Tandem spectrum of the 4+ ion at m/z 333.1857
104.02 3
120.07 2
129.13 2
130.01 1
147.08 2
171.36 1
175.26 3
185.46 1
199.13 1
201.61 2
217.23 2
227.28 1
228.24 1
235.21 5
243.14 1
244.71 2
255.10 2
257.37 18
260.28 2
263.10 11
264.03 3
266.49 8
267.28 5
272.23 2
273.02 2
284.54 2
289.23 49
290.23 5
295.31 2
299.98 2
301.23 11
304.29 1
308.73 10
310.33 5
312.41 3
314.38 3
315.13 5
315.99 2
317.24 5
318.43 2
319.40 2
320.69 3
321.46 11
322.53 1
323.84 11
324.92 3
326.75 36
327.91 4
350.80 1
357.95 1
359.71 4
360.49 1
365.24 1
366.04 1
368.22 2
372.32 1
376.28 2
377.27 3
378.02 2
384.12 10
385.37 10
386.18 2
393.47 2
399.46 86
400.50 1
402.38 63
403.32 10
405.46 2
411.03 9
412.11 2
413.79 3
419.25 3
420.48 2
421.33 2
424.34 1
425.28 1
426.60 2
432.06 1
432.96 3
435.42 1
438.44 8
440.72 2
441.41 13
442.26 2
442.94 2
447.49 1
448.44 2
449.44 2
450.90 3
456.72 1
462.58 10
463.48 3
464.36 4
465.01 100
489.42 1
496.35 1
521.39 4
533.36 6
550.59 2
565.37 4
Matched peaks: 175.26: y1 +R, 289.23: y2 +N, 402.38: y3 +L, 533.36: y4 +M, 411.03: y10+++, 464.36: b4, 301.23: b5++ +H, 399.46: b7++ +PV, 465.01: b8++ +M, 385.37: y3-NH3, 104.02: imm(M), 386.18: y3-NH3 13C, 403.32: y3 13C
Top hit: VVHQHPVMLNR
How sure: 99%
Molecular formula: C58H96N20O14S
Explained intensity: 53%
Bond coverage: 7 of 10
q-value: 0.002
Measured neutral mass: 1328.714 Da
Residues whose order the peaks leave open: V2-Q4, P6-V7

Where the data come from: Species in the dataset: Bathymodiolus thermophilus and Bathymodiolus azoricus. Recorded for this sample: material: gill tissue. Cleaved with trypsin. MS2 resolution: low (0.5 m/z tolerance).